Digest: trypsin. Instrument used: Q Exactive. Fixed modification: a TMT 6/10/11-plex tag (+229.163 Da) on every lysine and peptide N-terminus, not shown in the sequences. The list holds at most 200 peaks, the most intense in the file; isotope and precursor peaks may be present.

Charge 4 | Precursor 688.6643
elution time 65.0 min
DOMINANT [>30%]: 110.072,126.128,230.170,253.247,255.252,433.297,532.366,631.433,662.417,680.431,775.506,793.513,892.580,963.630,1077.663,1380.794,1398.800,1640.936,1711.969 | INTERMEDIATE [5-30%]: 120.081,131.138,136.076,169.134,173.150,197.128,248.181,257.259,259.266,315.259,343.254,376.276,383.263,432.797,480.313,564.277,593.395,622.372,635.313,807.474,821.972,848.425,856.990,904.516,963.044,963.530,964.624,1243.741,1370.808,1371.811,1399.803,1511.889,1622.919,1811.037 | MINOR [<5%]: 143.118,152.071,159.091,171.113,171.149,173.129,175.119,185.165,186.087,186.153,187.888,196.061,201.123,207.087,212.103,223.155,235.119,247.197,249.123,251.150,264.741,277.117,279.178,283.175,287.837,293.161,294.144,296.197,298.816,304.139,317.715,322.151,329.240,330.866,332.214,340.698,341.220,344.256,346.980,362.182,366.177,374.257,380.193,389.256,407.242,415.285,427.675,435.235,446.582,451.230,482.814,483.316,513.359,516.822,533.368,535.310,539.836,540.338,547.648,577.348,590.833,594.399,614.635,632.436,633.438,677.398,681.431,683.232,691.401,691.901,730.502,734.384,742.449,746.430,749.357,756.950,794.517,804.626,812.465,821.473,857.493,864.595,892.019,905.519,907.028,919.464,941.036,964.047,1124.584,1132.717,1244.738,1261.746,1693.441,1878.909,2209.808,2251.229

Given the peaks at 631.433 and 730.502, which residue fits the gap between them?
The spacing of 99.069 matches valine (V), whose residue mass is 99.068.

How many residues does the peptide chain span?
22 residues in total.

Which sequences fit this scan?
IHLSLVANPSHLEAVNPVVVGK (confidence 99%)

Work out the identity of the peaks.
433.297 = y2, 631.433 = y4, 1640.936 = b13, 532.366 = y3, 1077.663 = b8, 680.431 = b4, 1711.969 = b14, 230.170 = whole tag, 126.128 = reporter ion, 110.072 = immonium H, 662.417 = b4-H2O, 1398.800 = b11, 892.580 = b6, 1380.794 = b11-H2O, 793.513 = b5, 775.506 = b5-H2O, 169.134 = internal-PV-CO, 376.276 = y1, 1511.889 = b12, 1811.037 = b15, 480.313 = b2, 593.395 = b3, 343.254 = b1, 1399.803 = b11 isotope, 131.138 = reporter ion, 1370.808 = a11, 197.128 = internal-PV, 1243.741 = b10-H2O, 963.044 = b16^2+, 315.259 = a1, 1371.811 = a11 isotope, 564.277 = internal-PSHLE, 1622.919 = b13-H2O, 622.372 = b10-H2O^2+, 635.313 = internal-PSHLEA, 251.150 = internal-HL, 1261.746 = b10, 547.648 = b13^3+, 730.502 = y5, 322.151 = internal-PSH, 451.230 = internal-HLEA, 533.368 = y3 isotope, 296.197 = internal-PVV, 223.155 = internal-HL-CO, 212.103 = internal-NP, 380.193 = internal-HLE, 304.139 = internal-PSH-H2O, 362.182 = internal-HLE-H2O, 632.436 = y4 isotope, 171.113 = internal-VA, 435.235 = internal-PSHL, 794.517 = b5 isotope, 415.285 = y2-H2O, 594.399 = b3 isotope, 201.123 = internal-LS, 173.129 = internal-LS-CO, 186.087 = internal-AN, 143.118 = internal-VA-CO, 344.256 = b1 isotope, 1244.738 = b10-H2O isotope, 681.431 = b4 isotope, 691.401 = y18^3+, 633.438 = y4 2nd isotope

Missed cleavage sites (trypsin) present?
No site was missed.

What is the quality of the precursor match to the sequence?
The error is +2.5 ppm, given a calculated m/z of 688.6626.

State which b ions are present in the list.
b1, b2, b3, b4, b5, b6, b8, b10, b11, b12, b13, b14, b15 and b16.

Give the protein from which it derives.
2-oxoglutarate dehydrogenase, mitochondrial (KIW84_035600, A0A9D4Y1Z3, Pisum sativum), residues 357 to 378.